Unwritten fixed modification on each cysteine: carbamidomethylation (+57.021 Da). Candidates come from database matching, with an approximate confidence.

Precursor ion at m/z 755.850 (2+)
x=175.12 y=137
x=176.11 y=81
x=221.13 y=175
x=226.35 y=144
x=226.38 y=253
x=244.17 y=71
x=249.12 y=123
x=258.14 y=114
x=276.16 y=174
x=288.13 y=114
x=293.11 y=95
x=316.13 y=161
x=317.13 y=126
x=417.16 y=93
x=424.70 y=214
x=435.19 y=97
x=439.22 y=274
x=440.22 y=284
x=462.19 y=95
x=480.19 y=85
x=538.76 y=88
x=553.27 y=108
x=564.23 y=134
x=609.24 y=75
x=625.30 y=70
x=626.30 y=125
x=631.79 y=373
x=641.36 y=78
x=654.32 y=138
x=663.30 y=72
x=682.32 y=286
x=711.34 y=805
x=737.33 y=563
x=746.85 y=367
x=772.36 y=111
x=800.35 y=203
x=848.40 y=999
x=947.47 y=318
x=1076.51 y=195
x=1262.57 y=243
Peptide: FTGEEVHGTSGSFR
Probability correct: 99%
Mods: none
Molecular formula: C65H95N19O23
Matched intensity: 65%
Protein match: Probable E3 ubiquitin-protein ligase HECTD4 (HECTD4, Q9Y4D8)
Measured neutral mass: 1509.685 Da
Identified fragments:
- 848.40: y8
- 711.34: y7
- 631.79: y12++
- 746.85: precursor-H2O++
- 947.47: y9
- 682.32: y13++
- 1262.57: y12
- 424.70: y8++
- 800.35: b7
- 1076.51: y10
- 221.13: a2
- 654.32: y6
- 175.12: y1
- 564.23: b5
- 249.12: b2
- 288.13: b3-H2O
- 772.36: a7
- 553.27: y5
- 435.19: b4
- 417.16: int(TGEE)
- 538.76: y10++
- 663.30: b6

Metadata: Sample organism: Homo sapiens. The sample: strain: MCF7; material: cells; extract: pan-14-3-3 immunoprecipitation. Cleaved with trypsin. MS2 spectra: HCD, acquired on Orbitrap Exploris 480.